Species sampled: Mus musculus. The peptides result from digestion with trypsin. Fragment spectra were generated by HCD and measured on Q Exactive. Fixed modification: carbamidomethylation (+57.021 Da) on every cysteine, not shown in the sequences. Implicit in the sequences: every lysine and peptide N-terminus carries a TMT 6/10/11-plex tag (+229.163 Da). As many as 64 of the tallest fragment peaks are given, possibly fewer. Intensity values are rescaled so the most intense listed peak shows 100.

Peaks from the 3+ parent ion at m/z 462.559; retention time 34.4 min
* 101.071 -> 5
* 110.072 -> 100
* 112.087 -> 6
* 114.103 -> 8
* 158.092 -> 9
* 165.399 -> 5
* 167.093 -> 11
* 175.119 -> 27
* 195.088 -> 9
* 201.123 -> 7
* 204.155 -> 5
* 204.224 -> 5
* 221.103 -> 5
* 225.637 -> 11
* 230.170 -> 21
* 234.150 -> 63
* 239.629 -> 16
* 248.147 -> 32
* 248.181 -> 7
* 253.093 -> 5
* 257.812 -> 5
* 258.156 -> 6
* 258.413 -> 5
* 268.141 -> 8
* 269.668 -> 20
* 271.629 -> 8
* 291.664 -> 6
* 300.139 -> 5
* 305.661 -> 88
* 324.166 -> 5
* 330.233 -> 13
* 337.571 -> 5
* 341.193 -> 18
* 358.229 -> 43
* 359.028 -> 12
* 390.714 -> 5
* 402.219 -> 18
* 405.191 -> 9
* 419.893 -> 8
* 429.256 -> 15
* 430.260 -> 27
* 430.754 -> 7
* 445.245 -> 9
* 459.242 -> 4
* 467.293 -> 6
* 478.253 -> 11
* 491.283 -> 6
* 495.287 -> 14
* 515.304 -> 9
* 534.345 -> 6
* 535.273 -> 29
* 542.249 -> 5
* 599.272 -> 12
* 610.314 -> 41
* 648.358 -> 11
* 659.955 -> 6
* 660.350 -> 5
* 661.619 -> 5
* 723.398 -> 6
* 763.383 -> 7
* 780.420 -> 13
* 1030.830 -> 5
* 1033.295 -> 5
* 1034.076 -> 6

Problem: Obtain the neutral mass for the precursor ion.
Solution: (m/z − 1.00728) × 3 = 1384.655 Da.

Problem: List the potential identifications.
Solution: QHDLGHM(ox)M(ox)R
Confidence in the match: 0.99
Next best: none

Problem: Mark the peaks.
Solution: 101.071 (imm Q), 110.072 (imm H), 112.087 (imm R-NH3), 158.092 (y1-NH3), 167.093 (int. GH-CO), 175.119 (y1), 195.088 (int. GH), 230.170 (intact tag), 248.147 (b2++), 253.093 (int. HD), 258.156 (y2-CH4SO), 305.661 (b3++), 330.233 (a1), 358.229 (b1), 390.714 (b5++), 405.191 (y3-CH4SO), 459.242 (b6++), 467.293 (a2), 495.287 (b2), 542.249 (y4-CH4SO), 599.272 (y5-CH4SO), 610.314 (b3), 723.398 (b4), 780.420 (b5)

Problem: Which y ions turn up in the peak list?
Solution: y1.